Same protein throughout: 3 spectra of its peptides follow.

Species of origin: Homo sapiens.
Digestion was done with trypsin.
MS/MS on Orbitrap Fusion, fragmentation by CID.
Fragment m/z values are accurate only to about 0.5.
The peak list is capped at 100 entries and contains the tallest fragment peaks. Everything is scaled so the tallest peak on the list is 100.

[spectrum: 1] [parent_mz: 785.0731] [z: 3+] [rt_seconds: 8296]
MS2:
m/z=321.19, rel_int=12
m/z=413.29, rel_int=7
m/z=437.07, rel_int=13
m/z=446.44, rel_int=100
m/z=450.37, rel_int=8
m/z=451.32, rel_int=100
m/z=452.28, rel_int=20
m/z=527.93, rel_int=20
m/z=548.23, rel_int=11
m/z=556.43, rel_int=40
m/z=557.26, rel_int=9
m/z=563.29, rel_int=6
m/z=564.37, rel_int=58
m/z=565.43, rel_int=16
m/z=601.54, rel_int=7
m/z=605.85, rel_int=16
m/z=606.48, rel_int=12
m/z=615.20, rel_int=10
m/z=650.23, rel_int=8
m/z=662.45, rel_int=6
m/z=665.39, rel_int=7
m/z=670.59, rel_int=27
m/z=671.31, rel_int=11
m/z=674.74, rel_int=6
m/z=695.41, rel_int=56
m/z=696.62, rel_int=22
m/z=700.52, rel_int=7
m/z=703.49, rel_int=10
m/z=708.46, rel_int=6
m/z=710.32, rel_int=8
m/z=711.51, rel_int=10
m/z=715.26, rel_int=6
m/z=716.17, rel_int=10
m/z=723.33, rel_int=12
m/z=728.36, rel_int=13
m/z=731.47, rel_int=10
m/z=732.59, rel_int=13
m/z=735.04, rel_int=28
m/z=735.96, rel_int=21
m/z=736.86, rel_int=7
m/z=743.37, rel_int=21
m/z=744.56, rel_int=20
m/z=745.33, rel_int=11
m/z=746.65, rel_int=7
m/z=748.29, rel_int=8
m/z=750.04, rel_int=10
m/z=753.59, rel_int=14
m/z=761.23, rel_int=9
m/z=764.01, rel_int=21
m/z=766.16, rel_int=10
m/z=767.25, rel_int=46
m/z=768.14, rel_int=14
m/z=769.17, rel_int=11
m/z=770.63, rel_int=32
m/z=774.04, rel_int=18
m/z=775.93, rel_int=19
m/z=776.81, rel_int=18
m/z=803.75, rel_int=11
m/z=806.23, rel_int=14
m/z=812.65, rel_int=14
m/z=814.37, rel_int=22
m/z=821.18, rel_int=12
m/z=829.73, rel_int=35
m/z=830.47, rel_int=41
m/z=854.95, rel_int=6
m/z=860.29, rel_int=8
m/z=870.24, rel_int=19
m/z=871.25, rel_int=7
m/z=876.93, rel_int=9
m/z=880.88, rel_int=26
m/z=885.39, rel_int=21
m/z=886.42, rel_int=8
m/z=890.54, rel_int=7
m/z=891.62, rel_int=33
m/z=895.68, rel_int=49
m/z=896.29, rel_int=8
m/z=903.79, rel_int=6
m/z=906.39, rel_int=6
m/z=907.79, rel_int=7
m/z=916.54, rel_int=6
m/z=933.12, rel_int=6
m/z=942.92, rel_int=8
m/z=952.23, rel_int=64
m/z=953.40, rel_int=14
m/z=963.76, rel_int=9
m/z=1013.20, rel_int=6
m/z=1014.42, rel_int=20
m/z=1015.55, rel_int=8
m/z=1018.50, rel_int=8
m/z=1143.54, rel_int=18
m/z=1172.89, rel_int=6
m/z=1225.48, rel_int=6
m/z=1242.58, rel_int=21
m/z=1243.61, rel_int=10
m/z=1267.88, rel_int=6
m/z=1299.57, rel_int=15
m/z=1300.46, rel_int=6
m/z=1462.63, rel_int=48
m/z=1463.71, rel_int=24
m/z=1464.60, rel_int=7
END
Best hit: DVDDGLQAAEEVGYPVMIK[TMTpro] (very high)
Explained peaks:
  446.44 y5++
  451.32 y1
  452.28 y1 isotope
  527.93 y6++
  556.43 y7++
  563.29 b11-H2O++
  564.37 y2
  565.43 y2 isotope
  605.85 y8++
  615.20 b6
  650.23 b13++
  670.59 y9++
  695.41 y3
  735.04 y10++
  743.37 b7
  770.63 y11++
  806.23 y12++
  814.37 b8
  829.73 b16++
  870.24 y13++
  885.39 b9
  891.62 y5
  895.68 b17++
  942.92 b18-H2O++
  952.23 b18++
  1014.42 b10
  1015.55 b10 isotope
  1143.54 b11
  1225.48 b12-NH3
  1242.58 b12
  1243.61 b12 isotope
  1299.57 b13
  1300.46 b13 isotope
  1462.63 b14
  1463.71 b14 isotope

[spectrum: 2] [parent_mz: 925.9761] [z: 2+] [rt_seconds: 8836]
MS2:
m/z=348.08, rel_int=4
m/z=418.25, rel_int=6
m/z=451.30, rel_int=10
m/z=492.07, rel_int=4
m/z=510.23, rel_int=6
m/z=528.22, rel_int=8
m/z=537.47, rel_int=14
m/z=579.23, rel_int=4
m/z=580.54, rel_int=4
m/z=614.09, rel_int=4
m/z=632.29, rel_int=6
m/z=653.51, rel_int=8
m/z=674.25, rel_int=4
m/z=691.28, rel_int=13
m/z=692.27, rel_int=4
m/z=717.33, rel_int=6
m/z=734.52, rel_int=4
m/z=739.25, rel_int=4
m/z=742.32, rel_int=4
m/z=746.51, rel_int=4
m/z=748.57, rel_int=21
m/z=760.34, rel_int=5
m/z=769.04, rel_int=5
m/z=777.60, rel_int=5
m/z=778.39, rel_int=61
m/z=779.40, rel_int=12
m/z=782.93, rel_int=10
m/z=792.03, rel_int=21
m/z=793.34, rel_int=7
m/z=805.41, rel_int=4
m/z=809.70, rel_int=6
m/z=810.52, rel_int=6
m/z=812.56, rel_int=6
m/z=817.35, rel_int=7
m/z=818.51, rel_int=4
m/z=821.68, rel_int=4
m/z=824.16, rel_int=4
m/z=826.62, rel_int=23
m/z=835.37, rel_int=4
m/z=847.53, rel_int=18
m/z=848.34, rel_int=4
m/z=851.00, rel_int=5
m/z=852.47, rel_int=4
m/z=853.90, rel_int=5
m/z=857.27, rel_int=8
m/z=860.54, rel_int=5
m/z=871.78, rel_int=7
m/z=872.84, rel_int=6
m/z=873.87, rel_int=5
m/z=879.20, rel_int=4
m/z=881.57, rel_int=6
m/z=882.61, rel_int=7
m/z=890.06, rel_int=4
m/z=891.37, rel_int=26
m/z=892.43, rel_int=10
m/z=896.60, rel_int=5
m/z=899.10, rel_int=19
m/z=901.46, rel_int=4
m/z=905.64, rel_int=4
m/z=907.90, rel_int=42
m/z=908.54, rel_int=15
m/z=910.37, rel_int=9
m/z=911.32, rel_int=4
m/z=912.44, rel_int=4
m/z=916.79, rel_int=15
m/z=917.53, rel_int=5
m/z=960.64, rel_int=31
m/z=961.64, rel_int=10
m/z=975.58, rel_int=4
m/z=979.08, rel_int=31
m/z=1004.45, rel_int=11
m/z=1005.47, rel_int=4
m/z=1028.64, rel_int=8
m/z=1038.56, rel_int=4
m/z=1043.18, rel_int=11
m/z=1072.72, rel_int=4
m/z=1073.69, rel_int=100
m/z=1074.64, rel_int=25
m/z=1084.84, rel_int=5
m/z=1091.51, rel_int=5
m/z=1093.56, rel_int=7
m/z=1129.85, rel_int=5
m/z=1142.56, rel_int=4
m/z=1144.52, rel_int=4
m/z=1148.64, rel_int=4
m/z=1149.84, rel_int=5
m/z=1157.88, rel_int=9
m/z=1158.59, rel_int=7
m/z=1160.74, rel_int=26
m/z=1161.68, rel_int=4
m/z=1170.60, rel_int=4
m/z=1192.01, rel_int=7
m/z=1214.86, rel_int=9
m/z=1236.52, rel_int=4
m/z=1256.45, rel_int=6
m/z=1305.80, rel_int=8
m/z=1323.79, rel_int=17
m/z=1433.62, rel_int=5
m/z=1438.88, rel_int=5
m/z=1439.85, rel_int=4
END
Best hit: [TMTpro]-LSDGGLLLSYDGSSY (very high)
Explained peaks:
  418.25 b1
  510.23 y5-H2O
  528.22 y5
  691.28 y6
  692.27 y6 isotope
  734.52 b5
  760.34 y7-H2O
  778.39 y7
  779.40 y7 isotope
  847.53 b6
  848.34 b6 isotope
  891.37 y8
  892.43 y8 isotope
  916.79 precursor-H2O++
  960.64 b7
  961.64 b7 isotope
  1004.45 y9
  1005.47 y9 isotope
  1073.69 b8
  1074.64 b8 isotope
  1160.74 b9
  1161.68 b9 isotope
  1305.80 b10-H2O
  1323.79 b10
  1433.62 y14
  1438.88 b11
  1439.85 b11 isotope

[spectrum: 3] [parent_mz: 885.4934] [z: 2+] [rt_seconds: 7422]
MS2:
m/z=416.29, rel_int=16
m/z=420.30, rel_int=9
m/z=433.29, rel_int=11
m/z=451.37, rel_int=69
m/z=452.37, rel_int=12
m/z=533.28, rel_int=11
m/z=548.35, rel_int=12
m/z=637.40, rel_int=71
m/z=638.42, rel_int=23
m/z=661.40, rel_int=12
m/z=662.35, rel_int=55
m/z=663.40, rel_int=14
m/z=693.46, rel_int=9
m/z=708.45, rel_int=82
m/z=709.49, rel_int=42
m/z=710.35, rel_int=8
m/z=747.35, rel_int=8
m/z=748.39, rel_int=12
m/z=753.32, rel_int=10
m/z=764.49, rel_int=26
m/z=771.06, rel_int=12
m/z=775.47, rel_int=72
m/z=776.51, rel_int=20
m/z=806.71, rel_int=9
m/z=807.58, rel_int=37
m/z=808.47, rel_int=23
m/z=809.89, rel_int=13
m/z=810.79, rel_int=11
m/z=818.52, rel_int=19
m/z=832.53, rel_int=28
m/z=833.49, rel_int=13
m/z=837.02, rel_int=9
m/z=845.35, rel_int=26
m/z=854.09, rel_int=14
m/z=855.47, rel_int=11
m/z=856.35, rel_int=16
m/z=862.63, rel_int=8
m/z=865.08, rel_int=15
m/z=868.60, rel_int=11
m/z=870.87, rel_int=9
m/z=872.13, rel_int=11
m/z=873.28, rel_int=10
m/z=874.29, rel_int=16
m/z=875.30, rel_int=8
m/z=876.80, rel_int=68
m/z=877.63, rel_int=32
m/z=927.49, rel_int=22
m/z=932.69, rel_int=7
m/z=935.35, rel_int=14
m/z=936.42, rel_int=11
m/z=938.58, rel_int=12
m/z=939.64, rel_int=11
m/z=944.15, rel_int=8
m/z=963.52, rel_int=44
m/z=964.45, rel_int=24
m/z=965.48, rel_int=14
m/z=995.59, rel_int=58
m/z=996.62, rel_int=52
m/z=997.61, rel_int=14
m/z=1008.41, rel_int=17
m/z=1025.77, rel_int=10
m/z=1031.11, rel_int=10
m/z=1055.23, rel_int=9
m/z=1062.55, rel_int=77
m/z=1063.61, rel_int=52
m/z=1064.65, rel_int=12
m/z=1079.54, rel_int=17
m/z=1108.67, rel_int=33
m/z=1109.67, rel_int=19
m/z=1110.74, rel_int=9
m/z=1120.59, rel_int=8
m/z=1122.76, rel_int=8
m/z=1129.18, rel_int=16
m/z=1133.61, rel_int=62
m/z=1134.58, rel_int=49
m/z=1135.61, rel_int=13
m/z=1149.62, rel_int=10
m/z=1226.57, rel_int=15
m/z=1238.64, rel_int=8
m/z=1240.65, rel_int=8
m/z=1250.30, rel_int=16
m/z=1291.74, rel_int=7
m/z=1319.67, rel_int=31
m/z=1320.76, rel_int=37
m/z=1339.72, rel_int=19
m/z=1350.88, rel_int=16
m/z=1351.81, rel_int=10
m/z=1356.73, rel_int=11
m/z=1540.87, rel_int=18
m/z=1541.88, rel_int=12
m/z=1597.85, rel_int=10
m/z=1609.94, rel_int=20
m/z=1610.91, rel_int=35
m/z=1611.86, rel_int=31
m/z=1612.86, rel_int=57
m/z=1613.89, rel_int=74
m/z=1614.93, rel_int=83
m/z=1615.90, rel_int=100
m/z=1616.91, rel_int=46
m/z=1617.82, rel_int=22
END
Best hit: [TMTpro]-GGNEIGMVAWK[TMTpro] (very high)
Explained peaks:
  433.29 y1-H2O
  451.37 y1
  452.37 y1 isotope
  533.28 b3
  637.40 y2
  638.42 y2 isotope
  662.35 b4
  663.40 b4 isotope
  708.45 y3
  709.49 y3 isotope
  775.47 b5
  776.51 b5 isotope
  807.58 y4
  808.47 y4 isotope
  832.53 b6
  833.49 b6 isotope
  876.80 precursor-H2O++
  938.58 y5
  963.52 b7
  964.45 b7 isotope
  995.59 y6
  1062.55 b8
  1063.61 b8 isotope
  1108.67 y7
  1109.67 y7 isotope
  1133.61 b9
  1134.58 b9 isotope
  1291.74 a10
  1319.67 b10

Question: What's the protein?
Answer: Acetyl-CoA carboxylase 1 (ACACA, Q13085).